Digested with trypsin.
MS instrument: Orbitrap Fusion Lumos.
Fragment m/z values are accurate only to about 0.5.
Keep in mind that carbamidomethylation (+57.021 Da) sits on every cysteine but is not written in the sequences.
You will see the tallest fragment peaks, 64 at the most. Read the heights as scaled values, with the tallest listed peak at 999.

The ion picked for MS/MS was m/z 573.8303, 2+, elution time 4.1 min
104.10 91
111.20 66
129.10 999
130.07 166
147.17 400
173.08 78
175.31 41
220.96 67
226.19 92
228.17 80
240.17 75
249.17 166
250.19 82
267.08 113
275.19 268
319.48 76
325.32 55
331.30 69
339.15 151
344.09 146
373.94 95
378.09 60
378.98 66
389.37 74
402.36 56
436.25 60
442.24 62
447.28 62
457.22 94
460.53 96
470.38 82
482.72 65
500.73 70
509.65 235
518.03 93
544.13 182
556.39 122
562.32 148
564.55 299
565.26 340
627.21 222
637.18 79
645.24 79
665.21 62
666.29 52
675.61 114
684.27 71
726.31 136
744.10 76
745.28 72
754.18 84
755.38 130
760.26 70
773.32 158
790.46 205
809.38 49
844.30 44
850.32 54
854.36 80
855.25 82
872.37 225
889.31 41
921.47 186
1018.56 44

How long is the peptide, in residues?
The peptide has 10 residues.

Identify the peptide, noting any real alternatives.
{"KPMDLSTVKK": "99%"}

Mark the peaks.
104.10 = imm M, 129.10 = y1-H2O, 147.17 = y1, 226.19 = b2, 275.19 = y2, 339.15 = b3-H2O, 457.22 = y4-H2O, 562.32 = y5, 565.26 = precursor-H2O(2+), 755.38 = b7-H2O, 773.32 = b7, 790.46 = y7, 854.36 = b8-H2O, 872.37 = b8, 921.47 = y8, 1018.56 = y9